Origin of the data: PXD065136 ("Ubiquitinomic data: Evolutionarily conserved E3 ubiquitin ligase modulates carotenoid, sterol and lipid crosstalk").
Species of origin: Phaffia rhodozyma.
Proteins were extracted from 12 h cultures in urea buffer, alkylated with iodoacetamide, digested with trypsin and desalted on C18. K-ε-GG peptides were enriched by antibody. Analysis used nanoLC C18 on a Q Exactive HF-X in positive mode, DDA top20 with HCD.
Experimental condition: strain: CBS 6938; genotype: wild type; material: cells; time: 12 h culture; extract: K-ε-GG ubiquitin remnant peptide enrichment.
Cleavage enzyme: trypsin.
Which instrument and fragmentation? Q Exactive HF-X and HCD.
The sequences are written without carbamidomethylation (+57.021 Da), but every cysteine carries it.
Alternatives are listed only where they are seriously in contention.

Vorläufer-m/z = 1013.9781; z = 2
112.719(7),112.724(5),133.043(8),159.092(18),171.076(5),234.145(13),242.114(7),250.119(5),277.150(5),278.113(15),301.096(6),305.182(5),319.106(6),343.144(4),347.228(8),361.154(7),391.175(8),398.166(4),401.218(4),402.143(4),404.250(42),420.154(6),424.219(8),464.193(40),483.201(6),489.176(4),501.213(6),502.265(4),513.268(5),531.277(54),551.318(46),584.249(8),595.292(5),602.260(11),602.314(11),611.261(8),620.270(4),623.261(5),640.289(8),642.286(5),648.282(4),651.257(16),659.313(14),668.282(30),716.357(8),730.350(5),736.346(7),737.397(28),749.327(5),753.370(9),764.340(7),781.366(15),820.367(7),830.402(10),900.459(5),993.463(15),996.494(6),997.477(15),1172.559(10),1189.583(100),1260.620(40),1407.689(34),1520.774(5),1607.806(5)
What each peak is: {"imm. C(cam)": 133.043, "b2-H2O": 171.076, "y2": 234.145, "b3-H2O": 242.114, "YN-CO internal": 250.119, "YN internal": 278.113, "SAC-H2O internal": 301.096, "y3": 305.182, "SAC internal": 319.106, "CSL-H2O internal": 343.144, "CSL internal": 361.154, "b4-H2O": 402.143, "b4": 420.154, "b5-H2O": 489.176, "y5-H2O": 513.268, "y5": 531.277, "y11(2+)": 595.292, "b6-H2O": 602.260, "y6": 602.314, "b6": 620.270, "PVYNNA internal": 659.313, "y7": 716.357, "b7-H2O": 749.327, "b8-H2O": 820.367, "y8": 830.402, "y9": 993.463, "y11-NH3": 1172.559, "y11": 1189.583, "y12": 1260.620, "y13": 1407.689, "y14": 1520.774, "y15": 1607.806}
Candidate peptides:
1. TSACSLFAPVYNNAPEASK 99%
Modified residues: only the fixed ones | Chemical formula: C88H135N23O30S | Theoretical neutral mass: 2025.9466 Da | Intensity explained: 53% | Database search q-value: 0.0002 | Protein match: Protein phosphatase 2A regulatory subunit A and related proteins (A0A0F7SH63) | Measured neutral mass: 2025.942 Da